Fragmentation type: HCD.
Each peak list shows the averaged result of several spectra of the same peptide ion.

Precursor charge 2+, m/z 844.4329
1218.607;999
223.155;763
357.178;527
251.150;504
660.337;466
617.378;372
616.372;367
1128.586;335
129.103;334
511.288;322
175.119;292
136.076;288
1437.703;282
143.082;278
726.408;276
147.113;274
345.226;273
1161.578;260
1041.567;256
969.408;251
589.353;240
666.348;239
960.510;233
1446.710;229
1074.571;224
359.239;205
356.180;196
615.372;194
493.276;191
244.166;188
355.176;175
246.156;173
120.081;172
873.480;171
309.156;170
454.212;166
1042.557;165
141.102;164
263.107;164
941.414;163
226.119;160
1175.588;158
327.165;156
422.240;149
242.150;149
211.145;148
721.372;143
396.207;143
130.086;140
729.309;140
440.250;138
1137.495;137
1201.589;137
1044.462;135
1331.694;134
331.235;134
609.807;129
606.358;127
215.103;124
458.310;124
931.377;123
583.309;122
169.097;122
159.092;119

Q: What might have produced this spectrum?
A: AAVDLGSNSFHMVIAR
Conf.: 0.99

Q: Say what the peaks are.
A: 120.081 -> imm(F); 143.082 -> b(2); 175.119 -> y(1); 242.150 -> b(3); 246.156 -> y(2); 357.178 -> b(4); 359.239 -> y(3); 458.310 -> y(4); 589.353 -> y(5); 609.807 -> y(11)++; 666.348 -> y(12)++; 726.408 -> y(6); 873.480 -> y(7); 960.510 -> y(8); 1161.578 -> y(10); 1201.589 -> y(11)-NH3; 1218.607 -> y(11); 1331.694 -> y(12); 1446.710 -> y(13)

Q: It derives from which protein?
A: Exopolyphosphatase (ppx, P0AFL6), residues 14 to 29.

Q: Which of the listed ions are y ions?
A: y1, y2, y3, y4, y5, y6, y7, y8, y10, y11, y12 and y13.

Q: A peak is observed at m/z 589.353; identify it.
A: The peak at m/z 589.353 is y(5): the last 5 residues (MVIAR), charge 1+.